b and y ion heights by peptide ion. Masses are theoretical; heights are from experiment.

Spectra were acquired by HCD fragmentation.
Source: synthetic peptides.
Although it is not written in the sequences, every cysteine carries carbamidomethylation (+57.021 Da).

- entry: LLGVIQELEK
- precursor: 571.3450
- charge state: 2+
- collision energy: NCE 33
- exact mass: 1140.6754
Peak m/z,Relative (%),label
147.113,6,y1
227.175,42,b2
276.155,4,y2
284.197,28,b3
380.216,3,y6(2+)
383.265,10,b4
389.239,8,y3
429.750,1,y7(2+)
458.261,1,y8(2+)
496.349,1,b5
514.803,5,y9(2+)
518.282,10,y4
646.341,16,y5
753.451,1,b7
759.425,42,y6
858.493,7,y7
915.515,100,y8
1028.599,12,y9

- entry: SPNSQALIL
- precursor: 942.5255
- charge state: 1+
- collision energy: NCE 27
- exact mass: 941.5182
Peak m/z,Relative (%),label
185.092,2,b2
299.135,9,b3
386.167,9,b4
514.226,31,b5
557.366,2,y5
585.263,53,b6
644.398,1,y6
698.347,96,b7
811.431,100,b8
855.493,6,y8

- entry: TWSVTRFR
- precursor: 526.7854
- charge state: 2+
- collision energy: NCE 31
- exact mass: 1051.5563
Peak m/z,Relative (%),label
175.119,73,y1
288.134,92,b2
322.187,22,y2
339.706,6,y5(2+)
375.166,24,b3
383.222,27,y6(2+)
476.262,45,y7(2+)
478.288,6,y3
579.336,23,y4
678.405,21,y5
731.383,29,b6
765.437,100,y6
878.452,27,b7

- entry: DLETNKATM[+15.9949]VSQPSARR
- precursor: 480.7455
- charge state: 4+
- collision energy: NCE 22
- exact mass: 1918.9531
Peak m/z,Relative (%),label
175.119,1,y1
229.118,18,b2
267.816,1,y7(3+)
293.675,1,y5(2+)
300.839,1,y8(3+)
349.850,1,y9(3+)
351.177,1,b6(2+)
357.704,1,y6(2+)
358.161,3,b3
383.533,1,y10(3+)
386.695,1,b7(2+)
401.220,3,y7(2+)
407.212,1,y11(3+)
437.219,1,b8(2+)
449.910,1,y12(3+)
450.754,4,y8(2+)
459.209,1,b4
487.925,6,y13(3+)
510.737,1,b9(2+)
521.607,42,y14(3+)
524.272,4,y9(2+)
560.271,1,b10(2+)
564.621,100,y15(3+)
574.796,2,y10(2+)
586.342,1,y5
602.316,1,y16(3+)
610.314,3,y11(2+)
674.362,1,y12(2+)
701.346,1,b6
731.383,1,y13(2+)
772.384,1,b7
873.428,1,b16(2+)
873.431,1,b8